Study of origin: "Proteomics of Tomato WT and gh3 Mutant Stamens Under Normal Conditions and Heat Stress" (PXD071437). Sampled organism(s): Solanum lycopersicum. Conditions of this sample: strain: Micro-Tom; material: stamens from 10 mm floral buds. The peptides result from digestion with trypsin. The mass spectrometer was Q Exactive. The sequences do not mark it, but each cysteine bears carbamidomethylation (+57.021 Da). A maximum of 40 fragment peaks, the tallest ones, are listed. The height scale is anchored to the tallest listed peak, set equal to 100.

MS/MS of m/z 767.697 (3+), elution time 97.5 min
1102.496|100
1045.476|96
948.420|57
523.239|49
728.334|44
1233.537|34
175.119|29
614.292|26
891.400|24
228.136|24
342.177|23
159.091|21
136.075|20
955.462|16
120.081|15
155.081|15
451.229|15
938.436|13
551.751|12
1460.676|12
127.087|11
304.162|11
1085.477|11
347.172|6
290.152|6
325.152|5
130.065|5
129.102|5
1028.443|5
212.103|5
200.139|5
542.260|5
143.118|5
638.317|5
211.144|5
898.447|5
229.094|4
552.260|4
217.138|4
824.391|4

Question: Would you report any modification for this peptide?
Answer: No, nothing to report.

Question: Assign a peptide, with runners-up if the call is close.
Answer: INNLEAWGGLMGPGYNYFER, 99%

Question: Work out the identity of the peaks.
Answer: 120.08 (immonium F), 127.09 (int(GP-CO)), 136.08 (immonium Y), 155.08 (int(GP)), 159.09 (immonium W), 175.12 (y1), 200.14 (a2), 212.10 (int(GPG)), 228.14 (b2), 229.09 (int(NN)), 304.16 (y2), 325.15 (b3-NH3), 342.18 (b3), 451.23 (y3), 523.24 (y8^2+), 551.75 (y9^2+), 614.29 (y4), 638.32 (b6-NH3), 728.33 (y5), 824.39 (b7-NH3), 891.40 (y6), 898.45 (b8), 938.44 (b9-NH3), 948.42 (y7), 955.46 (b9), 1028.44 (y8-NH3), 1045.48 (y8), 1085.48 (y9-NH3), 1102.50 (y9), 1233.54 (y10), 1460.68 (y13)

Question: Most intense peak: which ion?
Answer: The signal at m/z 1102.496 corresponds to y9, namely the last 9 residues (GPGYNYFER), charge 1+.

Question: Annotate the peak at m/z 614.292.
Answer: You are looking at y4 at m/z 614.292, which corresponds to the last 4 residues (YFER), charge 1+.